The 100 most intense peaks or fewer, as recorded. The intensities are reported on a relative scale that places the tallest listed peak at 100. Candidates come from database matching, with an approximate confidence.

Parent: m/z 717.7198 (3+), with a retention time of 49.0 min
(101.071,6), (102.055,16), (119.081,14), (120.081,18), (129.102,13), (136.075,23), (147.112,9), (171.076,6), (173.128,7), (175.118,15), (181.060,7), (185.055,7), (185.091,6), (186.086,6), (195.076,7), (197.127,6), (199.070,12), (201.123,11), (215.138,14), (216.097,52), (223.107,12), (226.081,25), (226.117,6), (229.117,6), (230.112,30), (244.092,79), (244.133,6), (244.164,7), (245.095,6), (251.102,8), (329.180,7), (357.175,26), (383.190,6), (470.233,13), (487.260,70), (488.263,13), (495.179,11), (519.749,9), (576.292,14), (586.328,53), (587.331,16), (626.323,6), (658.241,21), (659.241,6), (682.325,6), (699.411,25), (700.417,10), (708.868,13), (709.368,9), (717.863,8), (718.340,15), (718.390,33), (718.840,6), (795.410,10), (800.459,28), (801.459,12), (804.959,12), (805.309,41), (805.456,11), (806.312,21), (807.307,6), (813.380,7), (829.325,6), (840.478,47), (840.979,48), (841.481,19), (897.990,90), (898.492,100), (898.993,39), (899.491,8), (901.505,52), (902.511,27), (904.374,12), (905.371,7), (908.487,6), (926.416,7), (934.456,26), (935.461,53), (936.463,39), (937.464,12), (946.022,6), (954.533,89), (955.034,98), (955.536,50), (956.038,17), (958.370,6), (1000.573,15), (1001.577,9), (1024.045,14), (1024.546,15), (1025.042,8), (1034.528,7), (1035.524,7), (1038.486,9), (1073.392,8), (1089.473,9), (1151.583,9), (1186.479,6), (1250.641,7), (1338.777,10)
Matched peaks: 175.118 is y1 +R | 487.260 is y4 +PTN | 244.133 is y4++ | 586.328 is y5 +V | 699.411 is y6 +I | 800.459 is y7 +T | 901.505 is y8 +T | 1000.573 is y9 +V | 1338.777 is y12 +PQI | 804.959 is y14++ +NR | 840.478 is y15++ +A | 897.990 is y16++ +D | 954.533 is y17++ +L | 244.092 is b2 +NE | 357.175 is b3 +L | 813.380 is b7 | 1038.486 is b9 +PQ | 519.749 is b9++ | 1151.583 is b10 +I | 576.292 is b10++ | 1250.641 is b11 +V | 470.233 is y4-NH3 | 946.022 is y17-NH3++ | 226.081 is b2-H2O | 216.097 is a2 | 329.180 is a3 | 173.128 is VT-CO internal | 186.086 is AN internal | 197.127 is VP internal | 201.123 is VT internal | 215.138 is TI internal | 226.117 is PQ internal | 229.117 is LD internal | 101.071 is immonium Q | 102.055 is immonium E | 245.095 is b2 13C | 488.263 is y4 13C | 587.331 is y5 13C | 700.417 is y6 13C | 801.459 is y7 13C | 805.456 is y14++ 13C | 840.979 is y15++ 13C | 841.481 is y15++ 13C2 | 898.492 is y16++ 13C | 898.993 is y16++ 13C2 | 899.491 is y16++ 13C3 | 902.511 is y8 13C | 955.034 is y17++ 13C | 955.536 is y17++ 13C2 | 956.038 is y17++ 13C3 | 1001.577 is y9 13C
Putative peptide: NELDANRPQIVTTIVPTNR, secure, 99%
Molecular formula: C91H155N29O31 | Share of listed intensity explained: 67% | Protein match: Piwi-like protein 1 (LOC116294737, A0A6P8HSQ4) | Residues: 577-595 | Measured neutral mass: 2150.138 Da | Residues whose order the peaks leave open: N1-E2, N6-R7, P8-Q9, P16-N18
Apparently also in the isolation window: TQVEPALGSHKDDTALNDAVFYC(cam)C(cam)R [z=4] - 230.112 is b2 | 495.179 is y3 | 658.241 is y4 | 805.309 is y5 | 904.374 is y6

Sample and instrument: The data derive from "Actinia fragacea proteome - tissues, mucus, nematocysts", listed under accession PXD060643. Sample: Actinia fragacea. Experimental condition: material: nematocysts; extract: SDT buffer protein extract, trypsin digest. The digestion used trypsin. Acquired on Q Exactive HF.